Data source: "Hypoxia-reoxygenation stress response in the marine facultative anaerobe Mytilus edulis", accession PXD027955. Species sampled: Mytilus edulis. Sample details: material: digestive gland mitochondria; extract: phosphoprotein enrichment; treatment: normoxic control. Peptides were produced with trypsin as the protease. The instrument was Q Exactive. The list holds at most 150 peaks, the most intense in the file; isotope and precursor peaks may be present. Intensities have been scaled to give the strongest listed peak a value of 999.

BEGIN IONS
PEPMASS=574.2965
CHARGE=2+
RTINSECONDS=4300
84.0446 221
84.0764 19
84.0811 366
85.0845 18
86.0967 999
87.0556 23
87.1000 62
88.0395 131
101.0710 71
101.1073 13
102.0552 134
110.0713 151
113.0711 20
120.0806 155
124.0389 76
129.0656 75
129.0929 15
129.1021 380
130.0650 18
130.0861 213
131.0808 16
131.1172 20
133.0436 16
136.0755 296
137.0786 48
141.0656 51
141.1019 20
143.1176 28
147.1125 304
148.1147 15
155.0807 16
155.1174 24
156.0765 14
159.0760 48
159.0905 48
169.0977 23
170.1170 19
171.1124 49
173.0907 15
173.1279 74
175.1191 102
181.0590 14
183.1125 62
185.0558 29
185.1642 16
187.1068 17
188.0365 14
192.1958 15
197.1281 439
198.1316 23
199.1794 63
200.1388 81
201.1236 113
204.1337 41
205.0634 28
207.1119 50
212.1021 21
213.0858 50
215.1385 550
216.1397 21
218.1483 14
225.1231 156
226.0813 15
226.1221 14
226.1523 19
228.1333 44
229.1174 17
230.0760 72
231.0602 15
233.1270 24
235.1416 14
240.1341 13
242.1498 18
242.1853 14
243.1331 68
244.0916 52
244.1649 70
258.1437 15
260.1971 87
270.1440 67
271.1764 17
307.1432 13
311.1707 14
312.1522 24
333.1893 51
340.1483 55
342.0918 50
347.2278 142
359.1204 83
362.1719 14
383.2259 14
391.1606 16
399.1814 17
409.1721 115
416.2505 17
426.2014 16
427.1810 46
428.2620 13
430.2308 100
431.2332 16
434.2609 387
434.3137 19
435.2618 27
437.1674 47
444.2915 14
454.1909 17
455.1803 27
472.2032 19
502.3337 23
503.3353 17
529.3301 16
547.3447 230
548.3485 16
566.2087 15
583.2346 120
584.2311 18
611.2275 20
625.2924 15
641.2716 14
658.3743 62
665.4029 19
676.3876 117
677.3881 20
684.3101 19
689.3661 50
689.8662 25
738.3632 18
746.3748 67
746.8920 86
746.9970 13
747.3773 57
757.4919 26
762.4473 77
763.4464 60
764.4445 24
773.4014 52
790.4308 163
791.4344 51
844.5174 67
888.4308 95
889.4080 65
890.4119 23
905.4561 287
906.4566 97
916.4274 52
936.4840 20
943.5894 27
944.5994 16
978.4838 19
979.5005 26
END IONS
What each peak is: [(147.11, "y1"), (260.20, "y2"), (347.23, "y3"), (434.26, "y4"), (547.34, "y5"), (676.39, "y6"), (790.43, "y7"), (905.46, "y8"), (243.13, "b2"), (472.20, "b4"), (129.10, "y1-18"), (130.09, "y1-17"), (242.19, "y2-18"), (416.25, "y4-18"), (529.33, "y5-18"), (658.37, "y6-18"), (773.40, "y7-17"), (888.43, "y8-17"), (225.12, "b2-18"), (340.15, "b3-18"), (454.19, "b4-18"), (455.18, "b4-17"), (583.23, "b5-18"), (102.06, "a1"), (215.14, "a2"), (173.13, "int(LS-28)"), (183.11, "int(LS-18)"), (201.12, "int(LS)"), (226.08, "int(NE-18)"), (229.12, "int(LD)"), (230.08, "int(DN)"), (244.09, "int(NE)"), (359.12, "int(DNE)"), (84.04, "Imm-E-18"), (84.08, "Imm-K-17"), (86.10, "Imm-L/I"), (87.06, "Imm-N"), (88.04, "Imm-D"), (101.11, "Imm-K"), (85.08, "Imm-K-17 M+1"), (87.10, "Imm-L/I M+1"), (148.11, "y1 M+1"), (216.14, "a2 M+1"), (435.26, "y4 M+1"), (548.35, "y5 M+1"), (677.39, "y6 M+1"), (791.43, "y7 M+1"), (906.46, "y8 M+1")]
Matches:
1. ELDNELSSIK 0.99
Mods: none | Mass error: +1.4 ppm | Share of listed intensity explained: 59% | Source protein: Glucosidase 2 subunit beta (MEDL_37522, A0A8S3SXE6) | Residues the ladder does not order: E1-L2